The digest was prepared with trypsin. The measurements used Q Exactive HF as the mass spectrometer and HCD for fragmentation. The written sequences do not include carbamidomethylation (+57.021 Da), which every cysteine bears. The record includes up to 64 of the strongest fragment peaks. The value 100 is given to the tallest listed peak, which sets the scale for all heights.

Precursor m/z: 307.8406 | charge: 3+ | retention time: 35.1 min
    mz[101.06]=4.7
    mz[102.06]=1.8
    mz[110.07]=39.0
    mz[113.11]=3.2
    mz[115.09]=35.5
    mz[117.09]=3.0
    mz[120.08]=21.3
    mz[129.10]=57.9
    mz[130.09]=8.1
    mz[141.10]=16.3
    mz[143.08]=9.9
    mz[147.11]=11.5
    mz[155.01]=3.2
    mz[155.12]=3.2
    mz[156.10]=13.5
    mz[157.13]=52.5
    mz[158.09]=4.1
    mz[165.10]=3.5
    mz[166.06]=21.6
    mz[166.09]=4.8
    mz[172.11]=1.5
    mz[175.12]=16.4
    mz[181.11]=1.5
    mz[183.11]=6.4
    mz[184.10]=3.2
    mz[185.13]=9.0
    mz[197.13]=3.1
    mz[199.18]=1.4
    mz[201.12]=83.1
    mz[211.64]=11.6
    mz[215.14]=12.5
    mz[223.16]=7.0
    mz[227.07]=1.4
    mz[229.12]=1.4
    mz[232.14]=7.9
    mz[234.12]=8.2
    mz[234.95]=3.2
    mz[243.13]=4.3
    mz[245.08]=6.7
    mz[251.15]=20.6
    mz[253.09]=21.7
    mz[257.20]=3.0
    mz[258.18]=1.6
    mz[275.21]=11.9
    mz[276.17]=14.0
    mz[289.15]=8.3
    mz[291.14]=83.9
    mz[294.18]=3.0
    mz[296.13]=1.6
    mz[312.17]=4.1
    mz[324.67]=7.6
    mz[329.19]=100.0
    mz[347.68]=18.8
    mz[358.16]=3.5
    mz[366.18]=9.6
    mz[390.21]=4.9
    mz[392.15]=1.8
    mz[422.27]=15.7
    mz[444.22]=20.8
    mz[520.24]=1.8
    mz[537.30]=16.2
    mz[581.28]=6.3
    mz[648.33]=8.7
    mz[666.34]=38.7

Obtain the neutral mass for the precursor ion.
It is 920.500 Da, since (m/z − 1.00728) × 3 gives that value.

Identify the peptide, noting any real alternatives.
AAIEDFKK 99%

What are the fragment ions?
102.06 imm E, 115.09 a2, 120.08 imm F, 129.10 y1-H2O, 130.09 y1-NH3, 143.08 b2, 147.11 y1, 211.64 y3(2+), 257.20 y2-H2O, 258.18 y2-NH3, 275.21 y2, 324.67 y5-H2O(2+), 358.16 int. IED, 390.21 y6(2+), 392.15 int. EDF, 422.27 y3, 520.24 int. EDFK, 537.30 y4, 648.33 y5-H2O, 666.34 y5

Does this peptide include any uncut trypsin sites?
Missed after K7; count 1.

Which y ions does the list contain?
y1, y2, y3, y4, y5 and y6.

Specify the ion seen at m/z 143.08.
m/z 143.08: b2, the first 2 residues (AA), charge 1+.